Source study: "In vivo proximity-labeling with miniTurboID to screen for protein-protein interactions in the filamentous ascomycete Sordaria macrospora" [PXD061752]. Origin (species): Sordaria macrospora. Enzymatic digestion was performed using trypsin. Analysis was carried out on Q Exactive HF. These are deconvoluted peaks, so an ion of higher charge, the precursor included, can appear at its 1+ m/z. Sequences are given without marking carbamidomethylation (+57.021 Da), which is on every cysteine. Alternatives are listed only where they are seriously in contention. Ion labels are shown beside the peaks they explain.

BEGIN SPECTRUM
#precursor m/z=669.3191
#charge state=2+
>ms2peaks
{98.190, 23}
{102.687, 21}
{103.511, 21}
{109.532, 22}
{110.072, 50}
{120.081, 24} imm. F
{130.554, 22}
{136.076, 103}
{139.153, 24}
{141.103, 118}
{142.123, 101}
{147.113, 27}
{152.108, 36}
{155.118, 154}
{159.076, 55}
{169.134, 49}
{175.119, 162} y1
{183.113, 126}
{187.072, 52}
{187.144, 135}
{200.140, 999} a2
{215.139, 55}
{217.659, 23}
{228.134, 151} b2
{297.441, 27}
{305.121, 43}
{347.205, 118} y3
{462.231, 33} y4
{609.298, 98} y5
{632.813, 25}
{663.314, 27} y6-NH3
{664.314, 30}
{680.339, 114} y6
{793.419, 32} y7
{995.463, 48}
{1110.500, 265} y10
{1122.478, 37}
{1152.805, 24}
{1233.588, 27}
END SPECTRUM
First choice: NIDSDLAFDTAR - high, 99%
Modified residues: none | Elemental formula: C56H88N16O22 | Share of listed intensity explained: 58% | Species: Sordaria macrospora | Measured neutral mass: 1336.624 Da | Order not fixed by the main ion series: N1-I2, D3-D5, T10-A11